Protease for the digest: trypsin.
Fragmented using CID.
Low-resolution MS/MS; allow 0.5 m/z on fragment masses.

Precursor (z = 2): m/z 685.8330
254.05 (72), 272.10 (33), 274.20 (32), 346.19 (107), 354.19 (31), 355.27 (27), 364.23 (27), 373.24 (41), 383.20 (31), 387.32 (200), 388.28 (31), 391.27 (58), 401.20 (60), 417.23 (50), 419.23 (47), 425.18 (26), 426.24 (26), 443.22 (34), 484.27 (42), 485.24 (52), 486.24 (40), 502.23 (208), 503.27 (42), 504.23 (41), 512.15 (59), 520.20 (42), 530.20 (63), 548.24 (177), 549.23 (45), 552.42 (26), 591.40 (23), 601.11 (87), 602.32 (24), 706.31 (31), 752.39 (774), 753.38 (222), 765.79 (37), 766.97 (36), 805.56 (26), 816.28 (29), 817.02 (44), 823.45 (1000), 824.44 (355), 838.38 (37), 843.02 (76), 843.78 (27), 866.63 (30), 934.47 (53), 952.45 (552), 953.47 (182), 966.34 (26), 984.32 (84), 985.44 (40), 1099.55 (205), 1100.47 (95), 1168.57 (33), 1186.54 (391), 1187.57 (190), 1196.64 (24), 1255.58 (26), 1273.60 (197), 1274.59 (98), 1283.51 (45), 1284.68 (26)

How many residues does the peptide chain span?
12 residues.

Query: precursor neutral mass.
It is 1369.651 Da, since (m/z − 1.00728) × 2 gives that value.

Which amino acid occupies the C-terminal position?
Arginine (R)

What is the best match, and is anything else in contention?
PSSFEASYDLVR, probability 0.99

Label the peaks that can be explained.
b3-18 (254.05), b3 (272.10), y2 (274.20), y3 (387.32), y3 iso1 (388.28), a4 (391.27), b4-18 (401.20), b4 (419.23), y4-18 (484.27), y4-17 (485.24), y4 (502.23), y4 iso1 (503.27), a5 (520.20), b5-18 (530.20), b5 (548.24), b5 iso1 (549.23), b6-18 (601.11), b7 (706.31), y6 (752.39), y6 iso1 (753.38), y7 (823.45), y7 iso1 (824.44), y8-18 (934.47), y8 (952.45), y8 iso1 (953.47), b9-18 (966.34), b9 (984.32), b9 iso1 (985.44), y9 (1099.55), y9 iso1 (1100.47), y10 (1186.54), y10 iso1 (1187.57), b11 (1196.64), y11-18 (1255.58), y11 (1273.60), y11 iso1 (1274.59)